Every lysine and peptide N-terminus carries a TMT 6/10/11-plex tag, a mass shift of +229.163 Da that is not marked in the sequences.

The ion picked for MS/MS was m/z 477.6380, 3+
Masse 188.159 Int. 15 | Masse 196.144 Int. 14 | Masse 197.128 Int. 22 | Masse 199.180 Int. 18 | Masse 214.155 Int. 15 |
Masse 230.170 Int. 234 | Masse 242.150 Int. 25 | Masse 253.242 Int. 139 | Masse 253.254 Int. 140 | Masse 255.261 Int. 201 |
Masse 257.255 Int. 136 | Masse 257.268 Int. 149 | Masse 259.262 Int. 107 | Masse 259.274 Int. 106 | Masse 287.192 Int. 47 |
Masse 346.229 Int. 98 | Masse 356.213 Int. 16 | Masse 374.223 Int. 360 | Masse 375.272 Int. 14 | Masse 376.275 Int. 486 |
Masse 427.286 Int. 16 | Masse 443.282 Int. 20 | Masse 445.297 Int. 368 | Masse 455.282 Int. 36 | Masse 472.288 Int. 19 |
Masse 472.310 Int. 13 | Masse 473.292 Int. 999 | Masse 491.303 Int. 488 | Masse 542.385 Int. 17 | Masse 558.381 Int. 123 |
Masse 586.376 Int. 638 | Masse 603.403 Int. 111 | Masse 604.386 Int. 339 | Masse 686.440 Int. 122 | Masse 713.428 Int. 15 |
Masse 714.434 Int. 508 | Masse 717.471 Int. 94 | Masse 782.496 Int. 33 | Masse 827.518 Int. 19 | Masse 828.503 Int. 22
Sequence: GSVLQILDK, probability 99%
Modified residues: only the fixed ones | Molecular formula: C59[13C]8H117N13[15N]2O18 | Theoretical neutral mass: 1429.8910 Da | Cleavages seen: 8 of 8 | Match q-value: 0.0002 | Source protein: Cupin type-1 domain-containing protein (KIW84_024656, A0A9D5BCZ9) | Position in protein: 375-383 | Species: Pisum sativum | Stretches of unproven order: none
Peak assignments:
Masse 188.159 Int. 15 (?) | Masse 196.144 Int. 14 (?) | Masse 197.128 Int. 22 (?) | Masse 199.180 Int. 18 (?) | Masse 214.155 Int. 15 (int(LQ-CO)) |
Masse 230.170 Int. 234 (cleaved tag) | Masse 242.150 Int. 25 (int(LQ)) | Masse 253.242 Int. 139 (?) | Masse 253.254 Int. 140 (?) | Masse 255.261 Int. 201 (?) |
Masse 257.255 Int. 136 (?) | Masse 257.268 Int. 149 (?) | Masse 259.262 Int. 107 (?) | Masse 259.274 Int. 106 (?) | Masse 287.192 Int. 47 (b1) |
Masse 346.229 Int. 98 (a2) | Masse 356.213 Int. 16 (b2-H2O) | Masse 374.223 Int. 360 (b2) | Masse 375.272 Int. 14 (?) | Masse 376.275 Int. 486 (y1) |
Masse 427.286 Int. 16 (?) | Masse 443.282 Int. 20 (?) | Masse 445.297 Int. 368 (a3) | Masse 455.282 Int. 36 (b3-H2O) | Masse 472.288 Int. 19 (?) |
Masse 472.310 Int. 13 (?) | Masse 473.292 Int. 999 (b3) | Masse 491.303 Int. 488 (y2) | Masse 542.385 Int. 17 (?) | Masse 558.381 Int. 123 (a4) |
Masse 586.376 Int. 638 (b4) | Masse 603.403 Int. 111 (?) | Masse 604.386 Int. 339 (y3) | Masse 686.440 Int. 122 (a5) | Masse 713.428 Int. 15 (?) |
Masse 714.434 Int. 508 (b5) | Masse 717.471 Int. 94 (y4) | Masse 782.496 Int. 33 (?) | Masse 827.518 Int. 19 (b6) | Masse 828.503 Int. 22 (y5-NH3)

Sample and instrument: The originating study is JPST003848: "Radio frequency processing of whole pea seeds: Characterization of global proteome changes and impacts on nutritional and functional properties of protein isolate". Material from Lathyrus oleraceus subsp. oleraceus was analysed. Digestion was done with trypsin. Tandem mass spectra were obtained on Q Exactive.